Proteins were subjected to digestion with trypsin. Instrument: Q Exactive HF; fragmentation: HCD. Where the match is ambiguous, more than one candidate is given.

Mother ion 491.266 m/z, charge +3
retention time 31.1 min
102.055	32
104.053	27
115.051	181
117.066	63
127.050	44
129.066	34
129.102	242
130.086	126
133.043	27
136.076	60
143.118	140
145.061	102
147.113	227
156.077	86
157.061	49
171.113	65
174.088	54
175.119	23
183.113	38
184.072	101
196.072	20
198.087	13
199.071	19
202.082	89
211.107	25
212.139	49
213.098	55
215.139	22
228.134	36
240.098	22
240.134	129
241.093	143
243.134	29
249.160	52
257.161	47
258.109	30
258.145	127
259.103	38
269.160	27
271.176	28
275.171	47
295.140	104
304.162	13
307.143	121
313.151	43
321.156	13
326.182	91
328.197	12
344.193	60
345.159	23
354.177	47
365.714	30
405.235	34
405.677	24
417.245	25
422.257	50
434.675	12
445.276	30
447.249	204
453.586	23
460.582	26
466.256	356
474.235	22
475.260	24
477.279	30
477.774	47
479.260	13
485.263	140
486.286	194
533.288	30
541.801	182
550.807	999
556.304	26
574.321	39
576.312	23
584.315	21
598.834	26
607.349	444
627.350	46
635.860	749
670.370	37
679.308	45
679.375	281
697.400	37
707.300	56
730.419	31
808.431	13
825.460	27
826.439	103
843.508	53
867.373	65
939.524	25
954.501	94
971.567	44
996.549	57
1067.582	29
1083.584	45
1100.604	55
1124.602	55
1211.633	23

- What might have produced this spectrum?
  GGSGIEQLREGLQK (very high)

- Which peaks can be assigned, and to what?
  y9²⁺ = 550.807, y11²⁺ = 635.860, y10²⁺ = 607.349, y12²⁺ = 679.375, y1-H2O = 129.102, y1 = 147.113, y8²⁺ = 486.286, y9-H2O²⁺ = 541.801, b2 = 115.051, b4-H2O = 241.093, precursor-H2O³⁺ = 485.263, int GI-CO = 143.118, y2-NH3 = 258.145, y1-NH3 = 130.086, int GS = 145.061, b3-H2O = 184.072, b3 = 202.082, int GI = 171.113, int GS-CO = 117.066, y9 = 1100.604, a3 = 174.088, y7 = 843.508, y7²⁺ = 422.257, b5-H2O = 354.177, y2-H2O = 257.161, y2 = 275.171, y8-NH3²⁺ = 477.774, y11-NH3²⁺ = 627.350, y9-NH3 = 1083.584, int GS-H2O = 127.050, y8 = 971.567, y5 = 574.321, b4 = 259.103, y12-H2O²⁺ = 670.370, imm. E = 102.055, y6 = 730.419, int EQ = 258.109, y8-H2O²⁺ = 477.279, y4 = 445.276, y6²⁺ = 365.714, int IE = 243.134, y5-H2O = 556.304, y10-NH3²⁺ = 598.834, int IE-CO = 215.139, int EQ-H2O = 240.098

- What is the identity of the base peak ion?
  m/z 550.807, ion y9²⁺, the last 9 residues (EQLREGLQK), charge 2+.

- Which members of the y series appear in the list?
  y1, y2, y4, y5, y6, y7, y8, y9, y10, y11 and y12.